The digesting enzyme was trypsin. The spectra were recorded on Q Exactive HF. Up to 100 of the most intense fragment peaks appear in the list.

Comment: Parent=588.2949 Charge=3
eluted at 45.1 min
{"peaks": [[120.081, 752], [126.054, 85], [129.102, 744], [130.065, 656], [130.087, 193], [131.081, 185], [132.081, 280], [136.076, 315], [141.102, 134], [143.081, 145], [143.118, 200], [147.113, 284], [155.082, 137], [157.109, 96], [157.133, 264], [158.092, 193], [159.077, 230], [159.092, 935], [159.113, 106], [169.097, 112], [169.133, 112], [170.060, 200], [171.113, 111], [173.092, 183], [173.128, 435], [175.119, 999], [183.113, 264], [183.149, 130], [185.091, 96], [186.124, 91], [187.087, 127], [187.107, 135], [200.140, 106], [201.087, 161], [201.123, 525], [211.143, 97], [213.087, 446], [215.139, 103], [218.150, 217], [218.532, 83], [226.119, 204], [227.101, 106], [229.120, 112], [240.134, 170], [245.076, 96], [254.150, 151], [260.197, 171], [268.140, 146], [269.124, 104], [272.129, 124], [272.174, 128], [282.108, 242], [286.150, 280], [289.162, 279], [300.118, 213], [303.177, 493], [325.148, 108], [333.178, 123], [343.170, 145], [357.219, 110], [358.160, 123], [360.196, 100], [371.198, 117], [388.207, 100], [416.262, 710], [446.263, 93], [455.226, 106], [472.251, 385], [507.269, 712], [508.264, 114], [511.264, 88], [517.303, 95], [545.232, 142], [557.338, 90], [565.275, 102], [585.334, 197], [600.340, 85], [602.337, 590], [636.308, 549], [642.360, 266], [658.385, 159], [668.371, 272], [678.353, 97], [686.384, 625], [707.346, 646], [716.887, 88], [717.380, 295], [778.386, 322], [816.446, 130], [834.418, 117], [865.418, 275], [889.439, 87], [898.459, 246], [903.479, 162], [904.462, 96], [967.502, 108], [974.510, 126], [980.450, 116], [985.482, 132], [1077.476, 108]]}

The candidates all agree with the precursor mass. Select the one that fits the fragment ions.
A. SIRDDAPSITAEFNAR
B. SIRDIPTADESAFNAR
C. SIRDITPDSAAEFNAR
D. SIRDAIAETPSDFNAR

C
In terms of matched b and y ions, the counts are 8 for A, 9 for B, 16 for C and 6 for D.

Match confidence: 99%
Annotation:
175.119,y1
360.196,y3
507.269,y4
636.308,y5
707.346,y6
778.386,y7
865.418,y8
980.450,y9
1077.476,y10
201.123,b2
357.219,b3
472.251,b4
585.334,b5
686.384,b6
898.459,b8
985.482,b9
157.109,y1-H2O
158.092,y1-NH3
343.170,y3-NH3
183.113,b2-H2O
455.226,b4-NH3
668.371,b6-H2O
967.502,b9-H2O
173.128,a2
557.338,a5
658.385,a6
282.108,internal-PDS-H2O
300.118,internal-PDS
120.081,imm F